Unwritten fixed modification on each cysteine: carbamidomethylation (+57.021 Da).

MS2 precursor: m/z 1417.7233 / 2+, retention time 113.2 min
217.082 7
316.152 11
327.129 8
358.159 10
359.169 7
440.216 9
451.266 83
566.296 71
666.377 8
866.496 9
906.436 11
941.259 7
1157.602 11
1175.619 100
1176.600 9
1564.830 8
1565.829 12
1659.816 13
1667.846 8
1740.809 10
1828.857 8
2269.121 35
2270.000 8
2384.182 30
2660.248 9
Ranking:
  TDVLPVGLALDEFSSDIRPQDDLYR: 90%
Modified residues: none
Formula: C125H196N32O43
Precursor error: +6.6 ppm
Bond coverage: 8 of 24
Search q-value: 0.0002
Peak identities:
| m/z | ion |
|---|---|
| 451.266 | y3 |
| 566.296 | y4 |
| 906.436 | y7 |
| 1175.619 | y9 |
| 1740.809 | y14 |
| 217.082 | b2 |
| 316.152 | b3 |
| 866.496 | b9 |
| 1659.816 | b16 |
| 2269.121 | b21 |
| 2384.182 | b22 |
| 1157.602 | y9-H2O |
| 358.159 | internal LDE |

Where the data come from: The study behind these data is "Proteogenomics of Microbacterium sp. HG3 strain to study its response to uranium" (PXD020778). The biological material was derived from Microbacterium sp. Sample conditions: strain: HG3. Peptides were produced with trypsin as the protease. The experiment used Q Exactive HF as its mass spectrometer.